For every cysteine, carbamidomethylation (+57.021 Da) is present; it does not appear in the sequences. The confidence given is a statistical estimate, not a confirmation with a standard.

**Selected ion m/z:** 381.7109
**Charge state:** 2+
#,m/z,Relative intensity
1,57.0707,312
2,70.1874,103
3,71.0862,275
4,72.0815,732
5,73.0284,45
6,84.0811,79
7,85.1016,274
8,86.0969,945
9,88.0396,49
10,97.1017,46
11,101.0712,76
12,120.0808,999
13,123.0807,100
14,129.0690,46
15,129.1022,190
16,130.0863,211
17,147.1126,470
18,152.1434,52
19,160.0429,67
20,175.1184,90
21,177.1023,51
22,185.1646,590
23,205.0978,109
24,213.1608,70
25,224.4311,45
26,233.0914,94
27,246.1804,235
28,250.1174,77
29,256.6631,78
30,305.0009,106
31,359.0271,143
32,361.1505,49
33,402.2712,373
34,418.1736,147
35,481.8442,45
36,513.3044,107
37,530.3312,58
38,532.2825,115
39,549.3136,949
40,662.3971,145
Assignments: 147.1126 -> y1 +K; 246.1804 -> y2 +V; 402.2712 -> y4 +GV; 530.3312 -> y5 +Q; 233.0914 -> b2 +[Formyl]-GF; 361.1505 -> b3 +Q; 418.1736 -> b4 +G; 129.1022 -> y1-H2O; 130.0863 -> y1-NH3; 513.3044 -> y5-NH3; 205.0978 -> a2; 72.0815 -> immonium V; 84.0811 -> immonium K-NH3; 101.0712 -> immonium Q; 120.0808 -> immonium F
Proposed peptide: [Formyl]-GFQGVVK
Reliability: 0.90
Molecular formula: C35H55N9O10
Calculated mass: 761.4072 Da
Mass error: +0.1 ppm
Share of listed intensity explained: 45%
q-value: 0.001
Taxon: Flavobacterium johnsoniae
Neutral mass: 761.407 Da
Stretches of unproven order: G1-F2

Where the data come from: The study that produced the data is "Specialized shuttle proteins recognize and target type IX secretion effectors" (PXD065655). The sample was sourced from Flavobacterium johnsoniae. Recorded for this sample: strain: CJ1827 (streptomycin-resistant derivative of ATCC 17061); material: cell lysate; medium: Casitone Yeast Extract (CYE); extract: anti-GFP co-immunoprecipitation after DSSO cross-linking. The digesting enzyme was trypsin. Analysis was carried out on Q Exactive Plus. Charge deconvolution was applied to those fragments whose charge was readable.